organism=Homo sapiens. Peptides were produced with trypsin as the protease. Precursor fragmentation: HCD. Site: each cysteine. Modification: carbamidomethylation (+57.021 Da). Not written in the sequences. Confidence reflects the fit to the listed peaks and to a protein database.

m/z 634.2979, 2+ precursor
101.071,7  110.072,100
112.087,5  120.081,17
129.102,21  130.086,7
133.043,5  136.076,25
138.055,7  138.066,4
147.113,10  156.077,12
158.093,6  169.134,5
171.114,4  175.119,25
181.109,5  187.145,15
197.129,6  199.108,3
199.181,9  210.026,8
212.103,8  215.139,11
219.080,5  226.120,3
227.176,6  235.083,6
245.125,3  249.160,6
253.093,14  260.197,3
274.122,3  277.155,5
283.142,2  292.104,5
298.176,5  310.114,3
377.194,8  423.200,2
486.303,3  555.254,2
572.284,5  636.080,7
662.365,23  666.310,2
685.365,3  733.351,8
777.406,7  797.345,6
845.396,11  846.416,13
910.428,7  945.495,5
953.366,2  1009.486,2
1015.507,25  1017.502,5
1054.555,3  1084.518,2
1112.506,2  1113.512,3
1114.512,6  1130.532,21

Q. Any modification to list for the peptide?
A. Yes. Present: deamidation on N2.

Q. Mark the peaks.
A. y1 +R = 175.119; y4 +YFS = 572.284; y5 +I = 685.365; y6 +C = 845.396; y8 +GI = 1015.507; y9 +N[Deamidated] = 1130.532; b2 +HN[Deamidated] = 253.093; b3 +G = 310.114; b4 +I = 423.200; y1-17 = 158.093; y2-17 = 245.125; y4-17 = 555.254; y9-18 = 1112.506; y9-17 = 1113.512; b2-18 = 235.083; b3-18 = 292.104; GI internal = 171.114; IY-28 internal = 249.160; IC internal = 274.122; IY internal = 277.155; Imm-H = 110.072; Imm-R-17 = 112.087; Imm-F = 120.081; Imm-C(cam) = 133.043; Imm-Y = 136.076

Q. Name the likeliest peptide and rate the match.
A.
* HN[Deamidated]GICIYFSR (confidence 0.99)

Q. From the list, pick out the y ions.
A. y1, y4, y5, y6, y8 and y9.

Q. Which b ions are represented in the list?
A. b2, b3 and b4.

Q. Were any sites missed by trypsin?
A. No, none.

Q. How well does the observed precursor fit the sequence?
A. theoretical_mz=634.2980; error=-0.2 ppm.